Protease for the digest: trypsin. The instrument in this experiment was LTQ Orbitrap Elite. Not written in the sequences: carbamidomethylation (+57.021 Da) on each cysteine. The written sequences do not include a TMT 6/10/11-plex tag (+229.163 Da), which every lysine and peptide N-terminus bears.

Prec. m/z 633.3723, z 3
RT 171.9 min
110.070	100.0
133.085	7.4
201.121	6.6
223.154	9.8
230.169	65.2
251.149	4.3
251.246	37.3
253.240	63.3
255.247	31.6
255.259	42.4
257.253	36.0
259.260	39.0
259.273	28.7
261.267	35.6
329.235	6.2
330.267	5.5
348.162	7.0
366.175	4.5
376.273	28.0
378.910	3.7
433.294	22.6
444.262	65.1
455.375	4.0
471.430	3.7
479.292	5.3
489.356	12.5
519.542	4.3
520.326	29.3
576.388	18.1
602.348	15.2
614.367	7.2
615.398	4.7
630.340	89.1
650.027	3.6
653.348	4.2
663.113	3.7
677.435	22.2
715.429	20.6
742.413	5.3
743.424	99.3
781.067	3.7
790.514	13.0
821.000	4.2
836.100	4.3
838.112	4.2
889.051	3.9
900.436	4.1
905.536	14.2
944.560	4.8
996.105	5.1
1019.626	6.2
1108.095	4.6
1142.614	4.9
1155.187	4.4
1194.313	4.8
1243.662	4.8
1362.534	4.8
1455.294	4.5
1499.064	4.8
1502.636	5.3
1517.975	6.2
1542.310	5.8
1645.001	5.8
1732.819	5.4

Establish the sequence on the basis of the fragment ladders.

Precursor at m/z 633.3723 and 3+, hence neutral mass 1897.095 Da.

From the C-terminus, the y series, with water plus one proton (19.018) as its origin:
y1 376.273: +357.255 = K(+229.16)
y2 489.356: +113.083 = L/I
y3 576.388: +87.032 = S
y4 677.435: +101.047 = T
y5 790.514: +113.079 = L/I
y6 905.536: +115.022 = D
Step from the final y ion to the whole peptide (MH+): 992.57 = a gap (residues unknown)

b series, reading in from the N-terminus, initial value a proton (1.007):
b1 329.235: +328.228 = V with the terminal +229.16
b2 444.262: +115.027 = D
b3 630.340: +186.078 = W
b4 743.424: +113.084 = L/I

Given the precursor mass, the b ion at 743.424 and the y ion at 905.536 break bonds that are 250.15 apart: possibly H + L/I (order not shown)

The steps fix VDWL{250.15}DLTSLK, where a mass stands for residues that they leave open. Each L may be isoleucine.

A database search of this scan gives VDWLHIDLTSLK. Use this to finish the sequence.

- HI: calculated 250.143, observed 250.15
Whole peptide: calculated 1897.108 Da, measured 1897.095.

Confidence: 0.99
Peak annotations: 110.070 is imm H; 743.424 is b4; 630.340 is b3; 230.169 is tag ion; 444.262 is b2; 376.273 is y1; 677.435 is y4; 715.429 is a4; 576.388 is y3; 602.348 is a3; 905.536 is y6; 790.514 is y5; 489.356 is y2; 223.154 is internal LH-CO; 201.121 is internal SL; 329.235 is b1; 366.175 is internal HID; 251.149 is internal LH